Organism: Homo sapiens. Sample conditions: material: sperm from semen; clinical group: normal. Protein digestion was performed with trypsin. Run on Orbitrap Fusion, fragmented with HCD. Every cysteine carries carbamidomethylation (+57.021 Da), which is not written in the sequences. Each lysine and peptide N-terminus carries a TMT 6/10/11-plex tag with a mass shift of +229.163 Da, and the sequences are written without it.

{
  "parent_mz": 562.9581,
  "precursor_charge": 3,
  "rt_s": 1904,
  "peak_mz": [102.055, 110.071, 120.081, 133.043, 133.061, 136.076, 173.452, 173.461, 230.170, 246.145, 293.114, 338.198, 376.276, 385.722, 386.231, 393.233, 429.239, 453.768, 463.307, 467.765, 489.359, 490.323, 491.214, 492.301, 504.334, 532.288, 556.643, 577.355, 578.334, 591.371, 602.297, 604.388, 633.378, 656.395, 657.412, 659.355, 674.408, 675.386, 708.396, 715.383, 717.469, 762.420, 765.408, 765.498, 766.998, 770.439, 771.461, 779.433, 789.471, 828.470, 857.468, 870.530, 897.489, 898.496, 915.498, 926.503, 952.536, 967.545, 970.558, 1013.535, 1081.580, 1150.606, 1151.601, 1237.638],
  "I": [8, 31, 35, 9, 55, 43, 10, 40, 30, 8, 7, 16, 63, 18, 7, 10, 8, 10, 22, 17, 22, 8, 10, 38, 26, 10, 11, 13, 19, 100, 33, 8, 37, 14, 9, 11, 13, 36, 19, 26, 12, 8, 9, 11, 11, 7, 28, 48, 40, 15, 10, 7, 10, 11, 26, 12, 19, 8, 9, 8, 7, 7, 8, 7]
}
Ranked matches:
* YVVPTYESCLLN: 99%
PTMs: only the fixed ones; Chemical formula: C74[13C]4H120N15[15N]O23S; Calculated monoisotopic mass: 1685.8537 Da; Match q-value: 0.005; Protein match: Parkin coregulated gene protein (PACRG, Q96M98); Position in protein: 285-296; Measured neutral mass: 1685.852 Da; Residues whose order the peaks leave open: P4-T5, S8-L10
Explained peaks: 102.055 [immonium E], 133.043 [immonium C(cam)], 133.061 [y1], 136.076 [immonium Y], 230.170 [intact tag], 246.145 [y2], 393.233 [b1], 491.214 [internal PTYE], 492.301 [b2], 591.371 [b3], 771.461 [b5-H2O], 789.471 [b5], 952.536 [b6], 1081.580 [b7], 1150.606 [b8-H2O], 1151.601 [b8-H2O M+1]
Likely co-fragmented peptide: FISMAFSPDSK (3+), giving 376.276 [y1], 463.307 [y2], 490.323 [b2], 577.355 [b3], 578.334 [y3], 675.386 [y4], 708.396 [b4], 762.420 [y5], 779.433 [b5], 926.503 [b6], 1013.535 [b7]